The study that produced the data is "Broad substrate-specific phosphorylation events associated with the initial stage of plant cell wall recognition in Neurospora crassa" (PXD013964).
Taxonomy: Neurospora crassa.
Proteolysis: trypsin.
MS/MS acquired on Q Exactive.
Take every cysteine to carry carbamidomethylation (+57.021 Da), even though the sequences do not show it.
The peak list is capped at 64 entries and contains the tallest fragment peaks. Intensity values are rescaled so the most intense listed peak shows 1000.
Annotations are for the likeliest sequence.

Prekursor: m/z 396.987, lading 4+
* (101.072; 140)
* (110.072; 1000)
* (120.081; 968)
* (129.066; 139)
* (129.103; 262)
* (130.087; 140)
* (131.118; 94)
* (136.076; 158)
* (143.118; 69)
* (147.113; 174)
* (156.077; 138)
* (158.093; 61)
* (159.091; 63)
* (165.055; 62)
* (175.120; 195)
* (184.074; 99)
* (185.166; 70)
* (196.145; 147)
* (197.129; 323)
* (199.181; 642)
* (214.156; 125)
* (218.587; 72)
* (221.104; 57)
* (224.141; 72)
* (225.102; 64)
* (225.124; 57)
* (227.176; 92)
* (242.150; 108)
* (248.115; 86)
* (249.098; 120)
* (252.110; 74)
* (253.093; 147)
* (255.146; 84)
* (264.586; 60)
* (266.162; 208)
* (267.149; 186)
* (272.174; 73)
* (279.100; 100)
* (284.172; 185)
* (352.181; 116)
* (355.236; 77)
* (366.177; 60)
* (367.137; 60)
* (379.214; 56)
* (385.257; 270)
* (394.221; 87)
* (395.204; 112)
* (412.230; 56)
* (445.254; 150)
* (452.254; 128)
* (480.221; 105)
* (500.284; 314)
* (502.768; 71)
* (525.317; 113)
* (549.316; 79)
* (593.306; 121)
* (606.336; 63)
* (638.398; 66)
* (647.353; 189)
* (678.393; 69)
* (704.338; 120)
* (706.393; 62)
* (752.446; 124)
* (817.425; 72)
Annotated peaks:
immonium Q: 101.072
immonium H: 110.072
y(1)-H2O: 129.103
y(1)-NH3: 130.087
y(1): 147.113
a(2): 199.181
b(2): 227.176
y(2)-H2O: 266.162
y(2)-NH3: 267.149
y(2): 284.172
b(3): 355.236
internal LDH: 366.177
internal DHN: 367.137
y(3)-H2O: 394.221
y(3)-NH3: 395.204
y(3): 412.230
y(7)^2+: 445.254
internal LDHN: 480.221
y(8)^2+: 502.768
y(4): 525.317
y(5): 638.398
y(6): 752.446
Call: LIQILDHNLLQHK 0.99
PTMs: none; Theoretical neutral mass: 1583.9148 Da; Matched intensity: 43%; Source protein: NCA2-domain-containing protein (NCU06403, Q7S9E4); Position in protein: 344-356; Species: Neurospora crassa; Observed mass: 1583.919 Da; Stretches of unproven order: none